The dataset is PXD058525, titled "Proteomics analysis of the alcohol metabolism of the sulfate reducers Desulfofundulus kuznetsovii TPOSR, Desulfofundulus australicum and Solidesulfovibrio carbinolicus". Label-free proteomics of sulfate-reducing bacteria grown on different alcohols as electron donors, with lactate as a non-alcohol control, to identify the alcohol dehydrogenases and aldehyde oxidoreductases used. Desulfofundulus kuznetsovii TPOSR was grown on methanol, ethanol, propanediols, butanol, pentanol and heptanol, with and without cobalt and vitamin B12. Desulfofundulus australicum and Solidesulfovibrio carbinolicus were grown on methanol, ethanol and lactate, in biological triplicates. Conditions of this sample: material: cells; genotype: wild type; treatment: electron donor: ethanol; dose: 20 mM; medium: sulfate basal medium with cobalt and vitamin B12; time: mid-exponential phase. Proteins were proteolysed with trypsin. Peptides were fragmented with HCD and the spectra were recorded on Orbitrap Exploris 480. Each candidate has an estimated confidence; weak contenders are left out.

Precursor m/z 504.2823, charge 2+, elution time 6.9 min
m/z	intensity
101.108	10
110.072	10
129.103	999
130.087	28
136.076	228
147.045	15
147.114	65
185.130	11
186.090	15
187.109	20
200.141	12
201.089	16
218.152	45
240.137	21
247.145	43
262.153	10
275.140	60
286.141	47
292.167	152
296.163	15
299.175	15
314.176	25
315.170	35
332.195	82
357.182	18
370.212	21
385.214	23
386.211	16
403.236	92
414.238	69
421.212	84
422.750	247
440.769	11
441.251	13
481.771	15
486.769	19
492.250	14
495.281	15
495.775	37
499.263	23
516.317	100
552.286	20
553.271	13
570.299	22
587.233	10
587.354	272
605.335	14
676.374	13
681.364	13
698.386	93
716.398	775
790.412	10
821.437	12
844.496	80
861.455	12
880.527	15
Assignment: YKEALANAK, probability 99%
PTMs: none
Calculated monoisotopic mass: 1006.5447 Da
Bond coverage: 8 of 8
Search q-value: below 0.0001
Peak identities:
immonium K	101.11
y1-H2O	129.10
y1-NH3	130.09
immonium Y	136.08
y1	147.11
internal AL	185.13
internal AN	186.09
y2-H2O	200.14
internal EA	201.09
y2	218.15
b2-NH3	275.14
b2	292.17
internal EAL-H2O	296.16
internal LAN	299.18
internal EAL	314.18
y3-NH3	315.17
y3	332.20
internal ALAN	370.21
internal EALA	385.21
y4-NH3	386.21
y4	403.24
y8-NH3^2+	414.24
b3	421.21
y8^2+	422.75
b4	492.25
prec-H2O^2+	495.28
prec-NH3^2+	495.78
y5	516.32
y6	587.35
b5	605.34
b6	676.37
y7-H2O	698.39
y7	716.40
b7	790.41
y8	844.50
b8	861.46